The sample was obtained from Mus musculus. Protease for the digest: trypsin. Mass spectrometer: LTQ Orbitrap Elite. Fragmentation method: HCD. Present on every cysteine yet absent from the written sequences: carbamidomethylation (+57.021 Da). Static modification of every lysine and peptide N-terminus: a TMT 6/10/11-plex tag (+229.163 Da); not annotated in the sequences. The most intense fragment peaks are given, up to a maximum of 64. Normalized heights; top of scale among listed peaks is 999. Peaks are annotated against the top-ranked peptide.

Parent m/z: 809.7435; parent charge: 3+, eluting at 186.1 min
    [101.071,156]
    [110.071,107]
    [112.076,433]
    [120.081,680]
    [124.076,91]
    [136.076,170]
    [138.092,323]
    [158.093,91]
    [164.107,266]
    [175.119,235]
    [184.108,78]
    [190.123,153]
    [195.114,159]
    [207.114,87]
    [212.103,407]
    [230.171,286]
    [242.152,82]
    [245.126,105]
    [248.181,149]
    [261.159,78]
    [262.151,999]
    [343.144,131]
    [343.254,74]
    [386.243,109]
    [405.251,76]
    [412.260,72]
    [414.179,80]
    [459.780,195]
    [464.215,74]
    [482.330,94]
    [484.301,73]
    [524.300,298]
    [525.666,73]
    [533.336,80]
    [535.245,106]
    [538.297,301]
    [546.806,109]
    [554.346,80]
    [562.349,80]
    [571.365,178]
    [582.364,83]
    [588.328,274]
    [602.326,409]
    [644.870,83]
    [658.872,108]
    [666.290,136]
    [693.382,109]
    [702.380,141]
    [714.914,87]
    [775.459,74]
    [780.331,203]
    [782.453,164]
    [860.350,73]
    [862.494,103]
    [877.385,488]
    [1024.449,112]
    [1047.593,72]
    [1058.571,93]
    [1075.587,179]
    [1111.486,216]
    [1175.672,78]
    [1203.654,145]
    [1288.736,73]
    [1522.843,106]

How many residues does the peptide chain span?
A total of 18 residues.

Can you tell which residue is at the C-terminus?
Residue: arginine (R).

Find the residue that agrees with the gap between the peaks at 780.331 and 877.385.
Observed difference: 97.054. Matching residue: proline (P). Residue mass: 97.053.

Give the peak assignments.
175.119 = y1, 262.151 = y2, 464.215 = y4, 535.245 = y5, 666.290 = y6, 780.331 = y7, 877.385 = y8, 1024.449 = y9, 1111.486 = y10, 343.254 = b1, 1075.587 = b6, 538.297 = b6²⁺, 1203.654 = b7, 602.326 = b7²⁺, 658.872 = b8²⁺, 702.380 = b9²⁺, 158.093 = y1-NH3, 245.126 = y2-NH3, 860.350 = y8-NH3, 482.330 = b2-NH3, 782.453 = b4-NH3, 1058.571 = b6-NH3, 693.382 = b9-H2O²⁺, 1047.593 = a6, 184.108 = PN-CO internal, 212.103 = PN internal, 242.152 = QI internal, 343.144 = PNM internal, 414.179 = PNMA internal, 101.071 = imm(Q), 120.081 = imm(F), 230.171 = cleaved tag

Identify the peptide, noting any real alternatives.
1) LRWNFEQISFPNMASDSR, 99%

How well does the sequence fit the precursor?
Expected m/z 809.7407; deviation +3.4 ppm.

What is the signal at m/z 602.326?
m/z 602.326 is assigned as b7²⁺, that is, the first 7 residues (LRWNFEQ), charge 2+.

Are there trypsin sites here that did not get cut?
1, after R2.